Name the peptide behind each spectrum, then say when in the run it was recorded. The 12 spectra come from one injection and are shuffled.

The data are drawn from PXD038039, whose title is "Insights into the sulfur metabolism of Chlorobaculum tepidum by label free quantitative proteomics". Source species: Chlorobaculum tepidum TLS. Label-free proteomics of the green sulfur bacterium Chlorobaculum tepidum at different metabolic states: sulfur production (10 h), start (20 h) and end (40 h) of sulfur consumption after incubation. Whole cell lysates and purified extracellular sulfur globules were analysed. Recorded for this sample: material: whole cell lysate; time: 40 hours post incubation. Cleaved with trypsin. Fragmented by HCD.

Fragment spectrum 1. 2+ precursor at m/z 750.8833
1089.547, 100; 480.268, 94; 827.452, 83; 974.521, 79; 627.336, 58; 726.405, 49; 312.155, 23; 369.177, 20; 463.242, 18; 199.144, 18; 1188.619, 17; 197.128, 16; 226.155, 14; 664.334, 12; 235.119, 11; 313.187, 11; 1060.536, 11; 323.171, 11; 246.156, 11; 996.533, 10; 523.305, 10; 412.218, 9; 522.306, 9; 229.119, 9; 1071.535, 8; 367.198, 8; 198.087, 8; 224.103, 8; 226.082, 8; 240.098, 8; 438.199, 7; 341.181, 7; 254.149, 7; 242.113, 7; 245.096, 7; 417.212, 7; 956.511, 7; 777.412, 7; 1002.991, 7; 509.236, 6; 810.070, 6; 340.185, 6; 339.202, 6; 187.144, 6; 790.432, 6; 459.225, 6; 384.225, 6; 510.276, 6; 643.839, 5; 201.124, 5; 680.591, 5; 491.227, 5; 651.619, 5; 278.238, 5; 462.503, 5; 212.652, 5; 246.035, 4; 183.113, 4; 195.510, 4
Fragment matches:
246.156	y2 +AR
480.268	y4 +PH
627.336	y5 +F
726.405	y6 +V
827.452	y7 +T
974.521	y8 +F
1089.547	y9 +D
1188.619	y10 +V
412.218	b5
463.242	y4-NH3
956.511	y8-H2O
1071.535	y9-H2O
198.087	b3-H2O
509.236	b6-H2O
384.225	a5
183.113	internal TV-H2O
197.128	internal PV
201.124	internal TV
224.103	internal SGP-H2O
235.119	internal PH
242.113	internal SGP
254.149	internal GPV
312.155	internal PVD
341.181	internal SGPV
369.177	internal GPVD
459.225	internal PVDF
Peptide: ASGPVDFTVFPHAR
Confidence: 99%
Could also be: none close
Recorded at 120.7 min

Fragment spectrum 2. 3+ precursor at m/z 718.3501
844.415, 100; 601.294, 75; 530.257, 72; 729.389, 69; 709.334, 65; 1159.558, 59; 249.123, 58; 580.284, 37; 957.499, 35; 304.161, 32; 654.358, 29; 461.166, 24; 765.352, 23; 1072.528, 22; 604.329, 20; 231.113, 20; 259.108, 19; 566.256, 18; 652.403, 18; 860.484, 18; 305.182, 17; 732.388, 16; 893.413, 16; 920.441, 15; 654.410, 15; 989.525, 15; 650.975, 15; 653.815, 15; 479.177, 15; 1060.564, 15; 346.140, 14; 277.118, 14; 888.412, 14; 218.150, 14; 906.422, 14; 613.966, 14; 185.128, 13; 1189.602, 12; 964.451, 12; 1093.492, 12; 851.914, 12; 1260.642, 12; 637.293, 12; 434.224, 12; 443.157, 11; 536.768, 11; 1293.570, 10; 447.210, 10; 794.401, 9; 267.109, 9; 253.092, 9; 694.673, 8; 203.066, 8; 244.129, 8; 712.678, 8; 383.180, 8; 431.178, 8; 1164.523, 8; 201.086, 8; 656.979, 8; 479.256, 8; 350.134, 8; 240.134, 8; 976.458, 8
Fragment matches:
218.150	y2 +AK
305.182	y3 +S
434.224	y4 +E
604.329	y6 +AV
732.388	y7 +Q
860.484	y8 +K
989.525	y9 +E
1060.564	y10 +A
1189.602	y11 +E
1260.642	y12 +A
794.401	y15^2 +AQQ
851.914	y16^2 +D
920.441	y17^2 +H
613.966	y17^3
656.979	y18^3 +E
694.673	y19^3 +L
185.128	b2 +AL
566.256	b5 +EHD
637.293	b6 +A
765.352	b7 +Q
383.180	b7^2
893.413	b8 +Q
447.210	b8^2
964.451	b9 +A
1093.492	b10 +E
1164.523	b11 +A
1293.570	b12 +E
976.458	y18-NH3^2
712.678	precursor-NH3^3
Peptide: ALEHDAQQAEAEKQAVESAK
Confidence: 90%
Could also be: none close
Recorded at 63.4 min

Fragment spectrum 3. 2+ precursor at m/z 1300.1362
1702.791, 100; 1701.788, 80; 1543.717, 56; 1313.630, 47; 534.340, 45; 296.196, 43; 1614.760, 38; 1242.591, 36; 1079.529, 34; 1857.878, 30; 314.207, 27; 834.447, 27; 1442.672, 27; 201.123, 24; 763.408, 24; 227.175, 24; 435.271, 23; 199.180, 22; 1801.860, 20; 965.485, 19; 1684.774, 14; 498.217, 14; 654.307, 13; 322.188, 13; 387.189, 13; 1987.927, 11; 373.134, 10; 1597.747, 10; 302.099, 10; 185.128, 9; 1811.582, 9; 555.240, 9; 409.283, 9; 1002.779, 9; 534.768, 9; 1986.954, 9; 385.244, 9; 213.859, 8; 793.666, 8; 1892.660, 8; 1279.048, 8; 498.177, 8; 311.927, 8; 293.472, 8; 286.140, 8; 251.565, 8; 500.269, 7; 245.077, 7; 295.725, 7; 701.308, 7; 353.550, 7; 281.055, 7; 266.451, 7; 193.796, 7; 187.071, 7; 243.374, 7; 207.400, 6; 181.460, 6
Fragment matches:
322.188	y2 +FR
435.271	y3 +L
534.340	y4 +V
763.408	y6 +ND
834.447	y7 +A
965.485	y8 +M
1079.529	y9 +N
1242.591	y10 +Y
1313.630	y11 +A
1442.672	y12 +E
1543.717	y13 +T
1614.760	y14 +A
1701.788	y15 +S
1857.878	y17 +GV
227.175	b2 +IL
314.207	b3 +S
1684.774	y15-NH3
296.196	b3-H2O
409.283	b4-H2O
199.180	a2
185.128	internal IA
187.071	internal AD
201.123	internal LS
245.077	internal DE
286.140	internal EGV
302.099	internal DEG
373.134	internal ADEG
385.244	internal LSIA
387.189	internal SIAD
1702.791	y15 13C
Peptide: ILSIADEGVSATEAYNMANDVLFR
Confidence: 99%
Could also be: none close
Recorded at 175.8 min

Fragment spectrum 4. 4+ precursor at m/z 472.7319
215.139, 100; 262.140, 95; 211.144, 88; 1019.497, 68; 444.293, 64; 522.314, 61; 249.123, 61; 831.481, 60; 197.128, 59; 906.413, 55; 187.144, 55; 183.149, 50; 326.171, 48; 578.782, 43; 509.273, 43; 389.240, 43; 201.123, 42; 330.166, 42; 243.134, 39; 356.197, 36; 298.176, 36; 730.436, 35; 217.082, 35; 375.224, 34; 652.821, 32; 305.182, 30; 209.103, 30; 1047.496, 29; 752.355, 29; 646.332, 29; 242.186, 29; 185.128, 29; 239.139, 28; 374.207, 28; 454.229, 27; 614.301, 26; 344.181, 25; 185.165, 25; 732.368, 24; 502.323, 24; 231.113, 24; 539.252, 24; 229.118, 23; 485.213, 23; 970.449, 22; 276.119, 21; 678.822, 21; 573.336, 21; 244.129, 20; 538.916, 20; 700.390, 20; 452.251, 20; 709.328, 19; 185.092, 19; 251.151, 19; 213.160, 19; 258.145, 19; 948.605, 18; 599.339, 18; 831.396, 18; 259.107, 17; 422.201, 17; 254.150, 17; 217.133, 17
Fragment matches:
305.182	y3 +GTK
452.251	y4 +F
509.273	y5 +G
646.332	y6 +H
906.413	y8 +ME
1019.497	y9 +L
578.782	y10^2 +H
614.301	y11^2 +A
678.822	y12^2 +E
752.355	y13^2 +F
Peptide: AALEFEAHLMEHGFGTK
Confidence: 99%
Could also be: none close
Recorded at 136.3 min

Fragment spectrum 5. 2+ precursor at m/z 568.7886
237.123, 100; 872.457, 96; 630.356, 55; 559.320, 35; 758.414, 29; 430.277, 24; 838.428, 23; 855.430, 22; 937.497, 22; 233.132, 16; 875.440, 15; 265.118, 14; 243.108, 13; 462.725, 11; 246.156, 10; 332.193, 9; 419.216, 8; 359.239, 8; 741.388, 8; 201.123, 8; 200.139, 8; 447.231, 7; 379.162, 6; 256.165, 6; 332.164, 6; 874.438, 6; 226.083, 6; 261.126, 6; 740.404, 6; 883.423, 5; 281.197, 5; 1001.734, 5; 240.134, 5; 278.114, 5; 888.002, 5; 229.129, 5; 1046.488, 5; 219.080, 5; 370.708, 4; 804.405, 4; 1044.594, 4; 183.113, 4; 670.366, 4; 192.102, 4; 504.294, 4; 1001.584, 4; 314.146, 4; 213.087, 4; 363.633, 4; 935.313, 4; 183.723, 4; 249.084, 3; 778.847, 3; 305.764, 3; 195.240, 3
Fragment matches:
246.156	y2 +AR
359.239	y3 +L
430.277	y4 +A
559.320	y5 +E
630.356	y6 +A
758.414	y7 +Q
872.457	y8 +N
265.118	b2 +TY
379.162	b3 +N
229.129	y2-NH3
740.404	y7-H2O
741.388	y7-NH3
370.708	y7-H2O^2
855.430	y8-NH3
237.123	a2
243.108	internal NQ
256.165	internal ALA
278.114	internal YN
314.146	internal NQA
Peptide: TYNQAEALAR
Confidence: 99%
Could also be: none close
Recorded at 55.9 min

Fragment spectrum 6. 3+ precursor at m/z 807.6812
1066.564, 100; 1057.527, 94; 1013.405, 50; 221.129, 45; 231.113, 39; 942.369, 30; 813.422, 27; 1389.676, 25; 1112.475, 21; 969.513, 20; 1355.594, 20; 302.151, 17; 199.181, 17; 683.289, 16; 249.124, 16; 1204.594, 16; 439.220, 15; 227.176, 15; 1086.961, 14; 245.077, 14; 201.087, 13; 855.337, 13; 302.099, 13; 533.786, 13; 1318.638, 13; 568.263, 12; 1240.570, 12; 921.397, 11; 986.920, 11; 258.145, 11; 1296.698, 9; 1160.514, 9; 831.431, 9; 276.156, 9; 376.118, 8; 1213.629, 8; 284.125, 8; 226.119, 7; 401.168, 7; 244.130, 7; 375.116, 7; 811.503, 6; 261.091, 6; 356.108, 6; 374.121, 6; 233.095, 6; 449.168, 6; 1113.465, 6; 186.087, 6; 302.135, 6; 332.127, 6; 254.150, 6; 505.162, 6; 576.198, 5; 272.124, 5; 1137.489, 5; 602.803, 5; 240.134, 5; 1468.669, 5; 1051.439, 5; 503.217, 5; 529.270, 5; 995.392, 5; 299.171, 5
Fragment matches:
276.156	y2 +EK
439.220	y3 +Y
568.263	y4 +E
683.289	y5 +D
855.337	y7 +GD
942.369	y8 +S
1013.405	y9 +A
1112.475	y10 +V
1240.570	y11 +K
1355.594	y12 +D
1468.669	y13 +L
921.397	y16^2 +EDE
986.920	y17^2 +M
1051.439	y18^2 +E
1086.961	y19^2 +A
1137.489	y20^2 +T
249.124	b2 +FT
258.145	y2-H2O
995.392	y9-H2O
231.113	b2-H2O
302.151	b3-H2O
221.129	a2
201.087	internal AE
233.095	internal EM-CO
244.130	internal DK
245.077	internal ED
261.091	internal EM
284.125	internal TAE-H2O
302.135	internal TAE
332.127	internal AEM
356.108	internal EDE-H2O
374.121	internal EDE
375.116	internal SGDD
376.118	internal MED
505.162	internal EMED
Peptide: FTAEMEDELDKVASGDDEYEK
Confidence: 99%
Could also be: none close
Probable co-eluting peptide: IIANFPENLTEAQR, 2+, precursor 808.43. Ions: b2 227.176, y7 831.431, y9 1057.527, y10 1204.594, y11 1318.638, y12 1389.676
Recorded at 119.1 min

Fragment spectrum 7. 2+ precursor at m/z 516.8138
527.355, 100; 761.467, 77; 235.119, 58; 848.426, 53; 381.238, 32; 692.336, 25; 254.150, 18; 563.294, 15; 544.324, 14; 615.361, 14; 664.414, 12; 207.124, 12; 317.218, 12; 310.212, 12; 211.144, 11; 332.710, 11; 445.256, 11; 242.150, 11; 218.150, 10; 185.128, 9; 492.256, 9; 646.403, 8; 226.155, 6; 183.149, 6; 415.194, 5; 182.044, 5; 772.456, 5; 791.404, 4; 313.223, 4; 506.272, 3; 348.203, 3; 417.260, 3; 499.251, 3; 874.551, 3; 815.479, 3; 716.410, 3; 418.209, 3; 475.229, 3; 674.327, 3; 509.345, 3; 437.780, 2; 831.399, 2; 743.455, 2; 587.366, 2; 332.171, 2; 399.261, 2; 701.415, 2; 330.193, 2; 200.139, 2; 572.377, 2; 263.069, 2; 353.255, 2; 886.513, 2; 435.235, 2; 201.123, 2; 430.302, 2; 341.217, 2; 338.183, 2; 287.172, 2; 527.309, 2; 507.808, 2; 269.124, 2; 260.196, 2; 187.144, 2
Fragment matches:
218.150	y2 +AK
317.218	y3 +V
430.302	y4 +I
527.355	y5 +P
664.414	y6 +H
332.710	y6^2
761.467	y7 +P
381.238	y7^2
874.551	y8 +I
437.780	y8^2
506.272	b5
716.410	b7 +PI
815.479	b8 +V
886.513	b9 +A
200.139	y2-H2O
201.123	y2-NH3
254.150	b3-H2O
507.808	precursor-H2O^2
183.149	internal IP-CO
207.124	internal PH-CO
211.144	internal IP
235.119	internal PH
310.212	internal PIV
332.171	internal PHP
348.203	internal IPH
445.256	internal IPHP
544.324	internal PHPIV
615.361	internal PHPIVA
Peptide: GTIPHPIVAK
Confidence: 99%
Could also be: none close
Recorded at 70.5 min

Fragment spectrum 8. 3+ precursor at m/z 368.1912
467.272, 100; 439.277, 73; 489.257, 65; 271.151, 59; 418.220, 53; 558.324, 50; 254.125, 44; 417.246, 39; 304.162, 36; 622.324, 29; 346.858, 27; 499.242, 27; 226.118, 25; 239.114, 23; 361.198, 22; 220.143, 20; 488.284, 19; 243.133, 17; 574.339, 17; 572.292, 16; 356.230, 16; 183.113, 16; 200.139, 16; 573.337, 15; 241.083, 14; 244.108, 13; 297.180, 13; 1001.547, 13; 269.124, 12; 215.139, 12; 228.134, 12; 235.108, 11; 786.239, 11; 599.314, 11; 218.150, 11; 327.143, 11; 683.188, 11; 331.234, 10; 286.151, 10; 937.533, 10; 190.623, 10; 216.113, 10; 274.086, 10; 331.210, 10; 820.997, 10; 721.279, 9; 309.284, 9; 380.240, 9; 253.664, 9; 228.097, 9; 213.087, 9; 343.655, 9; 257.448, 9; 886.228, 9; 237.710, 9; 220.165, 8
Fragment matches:
361.198	y2 +WR
418.220	y3 +G
489.257	y4 +A
271.151	b2 +NR
467.272	b4 +PV
572.292	y5-CH4SO
254.125	b2-NH3
439.277	a4
346.858	precursor-CH4SO^3
Peptide: NRPVM(ox)AGWR
Confidence: 99%
Could also be: none close
Recorded at 60.1 min

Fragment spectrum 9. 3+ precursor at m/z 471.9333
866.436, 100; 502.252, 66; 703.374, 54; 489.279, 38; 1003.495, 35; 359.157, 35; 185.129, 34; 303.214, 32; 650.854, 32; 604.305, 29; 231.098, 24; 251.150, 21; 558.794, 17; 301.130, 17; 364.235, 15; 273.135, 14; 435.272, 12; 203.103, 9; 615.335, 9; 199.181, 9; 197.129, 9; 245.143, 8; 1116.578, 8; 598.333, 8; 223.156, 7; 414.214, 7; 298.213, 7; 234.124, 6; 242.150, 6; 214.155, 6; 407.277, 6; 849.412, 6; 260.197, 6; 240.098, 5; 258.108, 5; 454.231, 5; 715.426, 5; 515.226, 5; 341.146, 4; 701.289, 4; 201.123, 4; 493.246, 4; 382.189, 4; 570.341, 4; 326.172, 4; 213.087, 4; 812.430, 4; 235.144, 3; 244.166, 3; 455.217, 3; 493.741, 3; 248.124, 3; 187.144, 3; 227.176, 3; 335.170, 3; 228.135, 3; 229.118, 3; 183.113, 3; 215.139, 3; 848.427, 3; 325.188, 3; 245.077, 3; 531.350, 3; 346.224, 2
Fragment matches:
303.214	y2 +KR
489.279	y4 +GE
245.143	y4^2
604.305	y5 +D
703.374	y6 +V
866.436	y7 +Y
1003.495	y8 +H
502.252	y8^2
1116.578	y9 +L
558.794	y9^2
615.335	y10^2 +L
650.854	y11^2 +A
185.129	b2 +IA
298.213	b3 +L
848.427	y7-H2O
849.412	y7-NH3
493.246	y8-H2O^2
493.741	y8-NH3^2
199.181	internal LL-CO
223.156	internal LH-CO
227.176	internal LL
251.150	internal LH
273.135	internal HY-CO
301.130	internal HY
364.235	internal LLH
414.214	internal LHY
435.272	internal ALLH
515.226	internal HYVD
Peptide: IALLHYVDGEKR
Confidence: 99%
Could also be: none close
Recorded at 109.4 min

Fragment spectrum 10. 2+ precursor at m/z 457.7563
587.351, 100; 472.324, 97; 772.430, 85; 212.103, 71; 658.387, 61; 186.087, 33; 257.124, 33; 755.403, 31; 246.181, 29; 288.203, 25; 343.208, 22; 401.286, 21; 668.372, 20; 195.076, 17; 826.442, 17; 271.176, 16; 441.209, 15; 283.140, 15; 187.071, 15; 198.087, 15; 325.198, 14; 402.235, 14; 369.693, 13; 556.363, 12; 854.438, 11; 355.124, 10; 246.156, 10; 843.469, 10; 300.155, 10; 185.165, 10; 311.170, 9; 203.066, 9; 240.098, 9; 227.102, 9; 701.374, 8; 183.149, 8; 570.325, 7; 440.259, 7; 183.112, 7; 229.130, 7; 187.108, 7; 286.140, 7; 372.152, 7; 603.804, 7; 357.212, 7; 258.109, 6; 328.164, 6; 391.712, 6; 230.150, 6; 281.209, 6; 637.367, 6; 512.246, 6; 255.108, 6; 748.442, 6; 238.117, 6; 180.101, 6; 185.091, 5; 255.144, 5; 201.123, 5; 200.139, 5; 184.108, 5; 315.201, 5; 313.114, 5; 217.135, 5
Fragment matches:
288.203	y2 +IR
401.286	y3 +L
472.324	y4 +A
587.351	y5 +D
658.387	y6 +A
772.430	y7 +N
843.469	y8 +A
257.124	b3 +AAN
328.164	b4 +A
271.176	y2-NH3
570.325	y5-NH3
755.403	y7-NH3
826.442	y8-NH3
240.098	b3-NH3
229.130	a3
186.087	internal AN
187.071	internal AD
258.109	internal ADA
300.155	internal DAL
372.152	internal ANAD
Peptide: AANADALIR
Confidence: 99%
Could also be: none close
Recorded at 64.4 min

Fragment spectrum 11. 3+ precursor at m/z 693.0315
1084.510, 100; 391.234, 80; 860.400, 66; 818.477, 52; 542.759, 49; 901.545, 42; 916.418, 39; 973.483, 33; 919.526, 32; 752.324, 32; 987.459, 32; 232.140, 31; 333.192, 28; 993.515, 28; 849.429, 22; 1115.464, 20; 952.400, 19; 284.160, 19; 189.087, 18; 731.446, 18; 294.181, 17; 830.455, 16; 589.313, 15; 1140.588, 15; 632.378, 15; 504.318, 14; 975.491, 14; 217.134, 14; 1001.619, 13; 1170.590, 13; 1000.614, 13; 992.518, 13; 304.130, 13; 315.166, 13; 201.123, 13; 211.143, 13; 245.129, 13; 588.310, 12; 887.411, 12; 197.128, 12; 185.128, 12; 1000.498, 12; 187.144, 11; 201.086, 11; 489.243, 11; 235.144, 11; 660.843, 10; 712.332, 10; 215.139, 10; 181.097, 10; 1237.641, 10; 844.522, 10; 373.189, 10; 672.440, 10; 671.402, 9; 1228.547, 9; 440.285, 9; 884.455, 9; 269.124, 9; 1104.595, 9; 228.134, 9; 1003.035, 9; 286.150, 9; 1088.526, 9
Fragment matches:
294.181	y2 +FK
391.234	y3 +P
504.318	y4 +L
632.378	y5 +Q
731.446	y6 +V
818.477	y7 +S
919.526	y8 +T
1104.595	y10 +NA
373.189	b7^2
860.400	b8 +D
973.483	b9 +L
315.166	internal SVQ
Peptide: KTITGEDDLNATSVQLPFK
Confidence: 99%
Could also be: none close
Probable co-eluting peptide: TSLPAGFTYDWK, 2+, precursor 693.34. Ions: b2 189.087, y2 333.192, y5 712.332, y7 916.418, y8 987.459, y9 1084.510
Recorded at 126.0 min

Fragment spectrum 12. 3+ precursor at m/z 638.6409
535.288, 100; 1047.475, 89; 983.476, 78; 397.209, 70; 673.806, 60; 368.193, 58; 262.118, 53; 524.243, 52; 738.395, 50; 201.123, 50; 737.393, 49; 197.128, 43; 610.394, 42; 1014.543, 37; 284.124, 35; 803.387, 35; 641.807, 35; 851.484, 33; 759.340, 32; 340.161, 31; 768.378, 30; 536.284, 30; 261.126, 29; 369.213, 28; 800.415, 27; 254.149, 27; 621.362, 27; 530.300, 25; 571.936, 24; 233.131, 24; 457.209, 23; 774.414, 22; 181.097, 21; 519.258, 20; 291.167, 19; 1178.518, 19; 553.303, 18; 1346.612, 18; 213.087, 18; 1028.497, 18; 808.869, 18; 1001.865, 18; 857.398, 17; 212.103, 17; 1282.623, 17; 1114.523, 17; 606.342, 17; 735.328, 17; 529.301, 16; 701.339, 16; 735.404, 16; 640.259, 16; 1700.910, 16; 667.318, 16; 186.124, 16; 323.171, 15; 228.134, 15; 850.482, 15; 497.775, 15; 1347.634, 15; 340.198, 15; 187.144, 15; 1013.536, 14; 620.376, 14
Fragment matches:
291.167	y3 +GSK
535.288	y5 +PF
803.387	y7 +HM
1047.475	y9 +PM(ox)
524.243	y9^2
1178.518	y10 +M
1346.612	y12 +PA
673.806	y12^2
759.340	y14^2 +GN
808.869	y15^2 +V
857.398	y16^2 +P
571.936	y16^3
201.123	b2 +VT
983.476	y9-CH4SO
1114.523	y10-CH4SO
641.807	y12-CH4SO^2
254.149	internal PVG
340.161	internal GNPA
368.193	internal PVGN
536.284	internal PVGNPA
Peptide: VTPVGNPAMPM(ox)HMPFGSK
Confidence: 95%
Could also be: none close
Recorded at 106.4 min